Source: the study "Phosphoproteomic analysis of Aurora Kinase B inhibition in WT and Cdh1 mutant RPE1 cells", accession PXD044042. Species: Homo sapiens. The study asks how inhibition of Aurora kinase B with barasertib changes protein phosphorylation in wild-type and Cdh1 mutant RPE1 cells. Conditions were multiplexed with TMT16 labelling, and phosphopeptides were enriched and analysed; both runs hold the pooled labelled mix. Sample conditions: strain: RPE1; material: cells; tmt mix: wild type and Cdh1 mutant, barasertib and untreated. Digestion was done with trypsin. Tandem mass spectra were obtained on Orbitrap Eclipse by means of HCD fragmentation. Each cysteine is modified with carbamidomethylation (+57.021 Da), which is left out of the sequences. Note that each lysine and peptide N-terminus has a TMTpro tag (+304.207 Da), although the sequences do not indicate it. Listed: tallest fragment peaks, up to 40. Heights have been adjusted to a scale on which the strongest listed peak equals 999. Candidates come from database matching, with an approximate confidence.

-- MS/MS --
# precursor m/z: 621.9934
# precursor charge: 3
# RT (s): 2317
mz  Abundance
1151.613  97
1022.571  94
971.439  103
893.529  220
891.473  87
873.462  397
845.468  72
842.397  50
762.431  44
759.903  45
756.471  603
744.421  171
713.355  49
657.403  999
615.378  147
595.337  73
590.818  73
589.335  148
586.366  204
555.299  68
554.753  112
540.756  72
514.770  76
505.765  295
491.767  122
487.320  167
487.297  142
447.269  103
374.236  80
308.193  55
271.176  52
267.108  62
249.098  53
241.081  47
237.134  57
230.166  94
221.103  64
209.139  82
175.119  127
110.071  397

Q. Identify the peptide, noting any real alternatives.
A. S[Phospho]LQEEHVAVAQLR (confidence 99%)

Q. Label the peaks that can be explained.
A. 110.07: imm(H), 175.12: y1, 209.14: internal-HV-CO, 237.13: internal-HV, 249.10: internal-EH-H2O, 267.11: internal-EH, 271.18: y2-NH3, 447.27: y8^2, 487.30: y4, 487.32: b2-H3PO4, 505.77: b6-H3PO4^2, 554.75: b6^2, 555.30: b7-H3PO4^2, 586.37: y5, 589.34: p-H3PO4^3, 590.82: b8-H3PO4^2, 615.38: b3-H3PO4, 657.40: y6, 713.36: b3, 744.42: b4-H3PO4, 756.47: y7, 842.40: b4, 873.46: b5-H3PO4, 893.53: y8, 971.44: b5, 1022.57: y9, 1151.61: y10

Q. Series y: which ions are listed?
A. y1, y4, y5, y6, y7, y8, y9 and y10.

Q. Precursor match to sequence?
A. The computed m/z is 621.9931; the error is therefore +0.4 ppm.

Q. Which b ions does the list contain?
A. b3, b4, b5 and b6.